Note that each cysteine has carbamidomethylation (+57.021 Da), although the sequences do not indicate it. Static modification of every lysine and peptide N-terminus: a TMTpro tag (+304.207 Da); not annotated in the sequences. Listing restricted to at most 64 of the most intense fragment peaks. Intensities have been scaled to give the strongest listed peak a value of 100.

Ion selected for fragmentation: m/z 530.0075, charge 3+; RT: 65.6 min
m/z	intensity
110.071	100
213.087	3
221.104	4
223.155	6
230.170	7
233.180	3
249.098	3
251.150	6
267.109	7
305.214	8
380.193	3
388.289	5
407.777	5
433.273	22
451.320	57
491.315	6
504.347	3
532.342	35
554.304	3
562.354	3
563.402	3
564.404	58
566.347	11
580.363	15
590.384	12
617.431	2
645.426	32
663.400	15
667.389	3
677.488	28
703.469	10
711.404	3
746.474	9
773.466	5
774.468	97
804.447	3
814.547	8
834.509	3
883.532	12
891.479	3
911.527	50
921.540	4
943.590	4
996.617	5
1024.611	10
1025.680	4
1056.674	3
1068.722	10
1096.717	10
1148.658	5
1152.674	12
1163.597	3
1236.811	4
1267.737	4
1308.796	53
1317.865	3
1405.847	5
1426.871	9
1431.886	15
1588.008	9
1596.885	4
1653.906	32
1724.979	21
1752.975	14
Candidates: {"QVLEHLLK": "almost certain"}
Formula: C61[13C]14H128N14[15N]4O18
Theoretical neutral mass: 1587.0005 Da
Backbone bonds with an ion: 7 of 7
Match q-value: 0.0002
Source protein: Vacuolar-sorting protein SNF8 (Snf8, Q5RK19)
Order not fixed by the main ion series: none
Assigned peaks: 451.32 -> y_1, 564.40 -> y_2, 677.49 -> y_3, 814.55 -> y_4, 407.78 -> y_4^2, 943.59 -> y_5, 1056.67 -> y_6, 433.27 -> b_1, 532.34 -> b_2, 645.43 -> b_3, 774.47 -> b_4, 911.53 -> b_5, 1024.61 -> b_6, 504.35 -> a_2, 617.43 -> a_3, 746.47 -> a_4, 883.53 -> a_5, 996.62 -> a_6, 1588.01 -> precursor, 223.16 -> int HL-CO, 249.10 -> int EH-H2O, 251.15 -> int HL, 267.11 -> int EH, 380.19 -> int LEH, 110.07 -> Imm-H, 305.21 -> intact tag

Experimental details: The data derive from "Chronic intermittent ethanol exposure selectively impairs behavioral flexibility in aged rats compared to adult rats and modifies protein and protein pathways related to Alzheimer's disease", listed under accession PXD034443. Species: Rattus norvegicus. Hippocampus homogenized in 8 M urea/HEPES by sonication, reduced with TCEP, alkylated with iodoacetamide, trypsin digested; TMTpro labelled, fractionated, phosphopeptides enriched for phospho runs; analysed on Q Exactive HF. Experimental condition: material: hippocampus; time: young adult (8 weeks old at start); tmt mix: ethanol gavage and water gavage rats; fraction: 14. Protein digestion was performed with trypsin. Run on Q Exactive HF.